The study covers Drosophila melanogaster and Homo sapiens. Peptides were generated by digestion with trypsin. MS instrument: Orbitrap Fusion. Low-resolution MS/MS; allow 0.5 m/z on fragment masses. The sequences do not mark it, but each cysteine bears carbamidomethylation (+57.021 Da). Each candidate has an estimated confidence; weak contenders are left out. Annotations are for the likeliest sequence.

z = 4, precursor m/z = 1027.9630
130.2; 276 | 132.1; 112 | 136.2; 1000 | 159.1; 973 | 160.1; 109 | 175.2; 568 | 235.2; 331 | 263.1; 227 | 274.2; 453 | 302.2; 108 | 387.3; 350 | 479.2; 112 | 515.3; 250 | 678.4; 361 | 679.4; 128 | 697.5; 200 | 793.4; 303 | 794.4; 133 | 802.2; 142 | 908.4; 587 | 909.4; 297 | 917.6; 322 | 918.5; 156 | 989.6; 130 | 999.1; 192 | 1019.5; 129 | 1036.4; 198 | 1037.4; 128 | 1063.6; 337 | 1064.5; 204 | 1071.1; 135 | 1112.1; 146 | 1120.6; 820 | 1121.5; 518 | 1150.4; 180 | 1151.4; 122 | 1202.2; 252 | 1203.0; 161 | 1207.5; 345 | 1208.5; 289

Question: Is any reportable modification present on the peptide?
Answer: None.

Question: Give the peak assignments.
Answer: [(175.2, "y1"), (274.2, "y2"), (387.3, "y3"), (515.3, "y4"), (678.4, "y5"), (793.4, "y6"), (908.4, "y7"), (1036.4, "y8"), (1150.4, "y9"), (1207.5, "y10"), (697.5, "y11^2+"), (263.1, "b2"), (132.1, "b2^2+"), (479.2, "b4"), (917.6, "b15^2+"), (999.1, "b16^2+"), (1063.6, "b17^2+"), (1120.6, "b18^2+"), (1202.2, "b19^2+"), (235.2, "a2"), (136.2, "imm. Y"), (159.1, "imm. W"), (679.4, "y5 13C"), (794.4, "y6 13C"), (909.4, "y7 13C"), (1037.4, "y8 13C"), (1151.4, "y9 13C"), (1208.5, "y10 13C")]

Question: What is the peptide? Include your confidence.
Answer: VYTDVNAHKPDEYWDYENYVVDWGNQDDYQLVR (prob. 99%)

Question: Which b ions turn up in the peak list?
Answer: b2, b4, b15, b16, b17, b18 and b19.

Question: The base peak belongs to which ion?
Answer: The peak at m/z 136.2 is imm. Y: the immonium ion of tyrosine.

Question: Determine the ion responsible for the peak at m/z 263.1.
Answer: It is b2 at m/z 263.1: the first 2 residues (VY), charge 1+.